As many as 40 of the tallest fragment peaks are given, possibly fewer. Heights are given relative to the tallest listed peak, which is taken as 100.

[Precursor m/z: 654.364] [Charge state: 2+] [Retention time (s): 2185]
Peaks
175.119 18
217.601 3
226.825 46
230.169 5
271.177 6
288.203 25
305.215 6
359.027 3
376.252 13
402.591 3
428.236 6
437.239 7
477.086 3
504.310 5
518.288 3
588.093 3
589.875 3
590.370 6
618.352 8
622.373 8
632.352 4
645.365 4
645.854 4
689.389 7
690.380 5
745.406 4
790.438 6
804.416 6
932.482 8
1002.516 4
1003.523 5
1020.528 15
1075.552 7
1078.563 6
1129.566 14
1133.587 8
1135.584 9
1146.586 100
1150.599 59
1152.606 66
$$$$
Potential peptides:
1) [TMTpro]-AQNATTELR, probability 99%
Modified residues: a TMTpro tag on the N-terminus; Formula: C48[13C]7H95N15[15N]2O19; Calculated monoisotopic mass: 1306.7166 Da; Cleavages seen: 7 of 8; Precursor neutral mass: 1306.713 Da
Annotation:
ion	m/z
y1	175.119
y2-NH3	271.177
y2	288.203
whole tag	305.215
b1	376.252
b2	504.310
y4	518.288
b3	618.352
precursor-H2O^2+	645.365
precursor-NH3^2+	645.854
b4	689.389
y6	690.380
b5	790.438
y7	804.416
y8	932.482
b7-H2O	1002.516
b7-H2O isotope	1003.523
b7	1020.528

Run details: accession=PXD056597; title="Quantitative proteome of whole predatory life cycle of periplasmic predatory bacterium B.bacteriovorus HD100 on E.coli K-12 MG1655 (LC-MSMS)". Species: Bdellovibrio bacteriovorus HD100. Experimental condition: strain: HD100 and K-12 MG1655; material: cell pellet; genotype: wild type; medium: Ca/HEPES buffer. The sample was digested using trypsin. The instrument in this experiment was Orbitrap Fusion Lumos.